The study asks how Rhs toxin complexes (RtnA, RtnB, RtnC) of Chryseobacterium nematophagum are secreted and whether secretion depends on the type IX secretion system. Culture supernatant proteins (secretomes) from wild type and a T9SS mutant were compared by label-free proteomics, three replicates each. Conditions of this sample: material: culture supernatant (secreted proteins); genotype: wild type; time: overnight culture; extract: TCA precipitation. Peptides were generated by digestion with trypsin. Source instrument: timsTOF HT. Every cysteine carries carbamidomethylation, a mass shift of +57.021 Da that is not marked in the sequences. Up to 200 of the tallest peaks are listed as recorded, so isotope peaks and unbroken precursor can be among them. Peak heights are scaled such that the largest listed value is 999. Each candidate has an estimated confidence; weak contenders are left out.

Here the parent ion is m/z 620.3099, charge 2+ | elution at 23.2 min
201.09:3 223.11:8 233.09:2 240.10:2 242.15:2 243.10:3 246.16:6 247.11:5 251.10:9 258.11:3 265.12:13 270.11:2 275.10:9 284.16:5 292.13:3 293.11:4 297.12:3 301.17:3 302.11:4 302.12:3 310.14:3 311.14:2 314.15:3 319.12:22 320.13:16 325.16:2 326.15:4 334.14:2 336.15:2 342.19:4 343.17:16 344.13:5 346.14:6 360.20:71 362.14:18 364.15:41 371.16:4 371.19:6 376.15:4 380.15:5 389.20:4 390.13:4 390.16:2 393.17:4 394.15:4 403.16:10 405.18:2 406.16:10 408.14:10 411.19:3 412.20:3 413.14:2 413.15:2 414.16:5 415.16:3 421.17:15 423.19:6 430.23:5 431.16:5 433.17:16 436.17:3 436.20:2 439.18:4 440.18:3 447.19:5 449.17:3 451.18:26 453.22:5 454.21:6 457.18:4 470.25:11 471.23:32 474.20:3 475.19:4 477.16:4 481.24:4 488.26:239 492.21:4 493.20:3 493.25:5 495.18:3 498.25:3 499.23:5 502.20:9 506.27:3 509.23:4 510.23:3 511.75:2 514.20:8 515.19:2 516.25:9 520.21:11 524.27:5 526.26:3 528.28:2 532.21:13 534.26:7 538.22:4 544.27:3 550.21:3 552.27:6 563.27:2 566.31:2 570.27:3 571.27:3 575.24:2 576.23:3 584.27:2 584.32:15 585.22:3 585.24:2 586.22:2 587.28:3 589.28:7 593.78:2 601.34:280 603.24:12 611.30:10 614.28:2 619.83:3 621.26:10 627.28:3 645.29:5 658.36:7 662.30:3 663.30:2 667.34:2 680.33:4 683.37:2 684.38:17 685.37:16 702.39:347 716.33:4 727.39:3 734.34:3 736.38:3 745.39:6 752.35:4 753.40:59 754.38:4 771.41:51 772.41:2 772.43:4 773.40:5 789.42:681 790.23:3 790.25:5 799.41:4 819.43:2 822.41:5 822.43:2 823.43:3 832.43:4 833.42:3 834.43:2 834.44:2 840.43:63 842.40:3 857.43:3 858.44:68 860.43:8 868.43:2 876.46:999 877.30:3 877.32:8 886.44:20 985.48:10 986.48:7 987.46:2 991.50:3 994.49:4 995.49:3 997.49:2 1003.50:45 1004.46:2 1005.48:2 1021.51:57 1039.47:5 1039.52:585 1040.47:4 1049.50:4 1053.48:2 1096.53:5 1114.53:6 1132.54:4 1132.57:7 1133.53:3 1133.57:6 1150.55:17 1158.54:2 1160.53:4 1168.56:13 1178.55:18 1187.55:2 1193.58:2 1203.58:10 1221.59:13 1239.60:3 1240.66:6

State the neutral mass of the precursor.
In daltons, 1238.605, from (m/z − 1.00728) × 2.

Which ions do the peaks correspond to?
y2 +AR: 246.16
y3 +N: 360.20
y4 +Q: 488.26
y5 +L: 601.34
y5 2+: 301.17
y6 +T: 702.39
y7 +S: 789.42
y8 +S: 876.46
y9 +Y: 1039.52
y10 +E: 1168.56
b2 +AE: 201.09
b3 +Y: 364.15
b4 +S: 451.18
b5 +S: 538.22
b7 +TL: 752.35
y3-H2O: 342.19
y3-NH3: 343.17
y4-H2O: 470.25
y4-NH3: 471.23
y5-NH3: 584.32
y6-H2O: 684.38
y6-NH3: 685.37
y7-H2O: 771.41
y8-H2O: 858.44
y9-H2O: 1021.51
y9-NH3 2+: 511.75
y10-H2O: 1150.55
b3-H2O: 346.14
b4-H2O: 433.17
b5-H2O: 520.21
b7-H2O: 734.34
a3: 336.15
a4: 423.19
p-H2O 2+: 611.30
p: 1239.60
internal-YS-CO: 223.11
internal-YS-H2O: 233.09
internal-LQ: 242.15
internal-YS: 251.10
internal-EY-CO: 265.12
internal-EY-H2O: 275.10
internal-EY: 293.11
internal-QNA: 314.15
internal-EYS-H2O: 362.14
internal-EYS: 380.15
internal-SSTL: 389.20
internal-STLQ: 430.23
internal-YSST: 439.18
y7-H2O isotope: 772.41

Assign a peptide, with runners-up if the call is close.
1) AEYSSTLQNAR (confidence 90%)

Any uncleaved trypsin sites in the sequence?
None present.

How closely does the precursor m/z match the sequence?
Calc. m/z 620.3018, error +13.0 ppm.

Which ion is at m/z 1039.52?
The identity of the m/z 1039.52 peak is y9: the last 9 residues (YSSTLQNAR), charge 1+.